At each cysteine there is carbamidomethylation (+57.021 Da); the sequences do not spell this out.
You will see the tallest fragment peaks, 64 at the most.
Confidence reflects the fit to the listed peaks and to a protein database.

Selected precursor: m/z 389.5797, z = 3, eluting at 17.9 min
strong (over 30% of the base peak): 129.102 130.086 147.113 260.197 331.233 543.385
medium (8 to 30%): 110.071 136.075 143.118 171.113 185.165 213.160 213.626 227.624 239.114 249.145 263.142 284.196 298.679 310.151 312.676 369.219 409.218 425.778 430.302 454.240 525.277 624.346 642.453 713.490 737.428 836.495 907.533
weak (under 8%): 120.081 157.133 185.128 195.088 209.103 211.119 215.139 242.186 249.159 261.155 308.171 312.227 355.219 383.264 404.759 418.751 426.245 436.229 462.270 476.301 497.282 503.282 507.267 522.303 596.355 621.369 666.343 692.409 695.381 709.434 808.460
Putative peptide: SKTHAVLVALK
Reliability: 99%
Other contenders: none
Mods: none | Chemical formula: C53H95N15O14 | Precursor mass error: -0.9 ppm | Bond coverage: 9 of 10 | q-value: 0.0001 | From protein: Proteasome subunit alpha type-1 (PSMA1, P25786) | Protein positions: 40-50 | Precursor neutral mass: 1165.717 Da
Identified fragments:
Imm-H	110.071
y1-H2O	129.102
y1-NH3	130.086
int AV-CO	143.118
y1	147.113
int AL-CO	157.133
int AV	171.113
int AL	185.128
int VL-CO	185.165
int HA	209.103
int TH-CO	211.119
int VL	213.160
b4^2+	227.624
int TH	239.114
y2-H2O	242.186
y2	260.197
b5^2+	263.142
int AVL	284.196
int HAV	308.171
int THA	310.151
int VLV	312.227
b6^2+	312.676
y3	331.233
b7^2+	369.219
int AVLV	383.264
int THAV	409.218
b8^2+	418.751
y8^2+	425.778
a4	426.245
y4	430.302
b4-H2O	436.229
b4	454.240
y9^2+	476.301
a5	497.282
b5-H2O	507.267
b5	525.277
y5	543.385
b6	624.346
y6	642.453
a7	709.434
y7	713.490
b7	737.428
b8	836.495
b9	907.533

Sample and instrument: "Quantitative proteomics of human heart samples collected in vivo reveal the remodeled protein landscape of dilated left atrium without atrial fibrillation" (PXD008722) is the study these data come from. Species: Homo sapiens. Conditions of this sample: material: right atrium biopsy; clinical group: mitral valve regurgitation; fraction: 2. Cleavage enzyme: trypsin. Instrument: Q Exactive, HCD.